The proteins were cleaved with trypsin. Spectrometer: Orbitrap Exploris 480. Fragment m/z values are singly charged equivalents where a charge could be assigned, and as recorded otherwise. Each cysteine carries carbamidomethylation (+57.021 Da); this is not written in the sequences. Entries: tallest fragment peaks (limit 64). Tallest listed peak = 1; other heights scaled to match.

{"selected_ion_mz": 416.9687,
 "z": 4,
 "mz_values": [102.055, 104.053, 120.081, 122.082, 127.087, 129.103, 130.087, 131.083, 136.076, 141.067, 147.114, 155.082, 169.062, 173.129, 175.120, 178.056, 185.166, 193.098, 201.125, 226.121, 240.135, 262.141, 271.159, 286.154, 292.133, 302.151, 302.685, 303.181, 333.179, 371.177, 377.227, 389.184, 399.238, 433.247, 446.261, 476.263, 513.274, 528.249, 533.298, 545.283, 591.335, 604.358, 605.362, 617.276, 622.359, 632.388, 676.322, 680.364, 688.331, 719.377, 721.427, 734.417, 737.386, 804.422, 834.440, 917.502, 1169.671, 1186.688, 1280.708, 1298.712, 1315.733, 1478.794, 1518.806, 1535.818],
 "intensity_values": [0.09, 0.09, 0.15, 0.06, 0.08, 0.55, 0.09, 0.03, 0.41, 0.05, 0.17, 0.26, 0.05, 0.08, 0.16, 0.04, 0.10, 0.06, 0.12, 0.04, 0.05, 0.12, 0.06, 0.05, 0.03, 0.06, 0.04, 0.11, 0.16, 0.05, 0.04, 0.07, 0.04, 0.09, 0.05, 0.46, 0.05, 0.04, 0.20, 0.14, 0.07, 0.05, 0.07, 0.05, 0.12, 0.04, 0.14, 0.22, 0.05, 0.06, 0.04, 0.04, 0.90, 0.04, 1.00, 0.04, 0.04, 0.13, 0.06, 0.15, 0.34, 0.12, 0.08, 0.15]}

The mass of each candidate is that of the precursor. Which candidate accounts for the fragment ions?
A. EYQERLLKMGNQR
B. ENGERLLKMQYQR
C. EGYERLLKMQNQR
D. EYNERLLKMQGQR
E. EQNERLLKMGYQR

The answer is C, EGYERLLKMQNQR. Ion types: b and y; matched: 3 for A, 3 for B, 10 for C, 4 for D and 3 for E.

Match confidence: 99%
Marked peaks: 102.055 -> a1 | 104.053 -> imm. M | 136.076 -> imm. Y | 169.062 -> b2-H2O | 175.120 -> y1 | 286.154 -> y2-NH3 | 303.181 -> y2 | 399.238 -> int. ERL | 545.283 -> y4 | 617.276 -> b5-H2O | 676.322 -> y5 | 804.422 -> y6 | 917.502 -> y7 | 1169.671 -> y9-NH3 | 1186.688 -> y9 | 1298.712 -> y10-NH3 | 1315.733 -> y10 | 1478.794 -> y11 | 1535.818 -> y12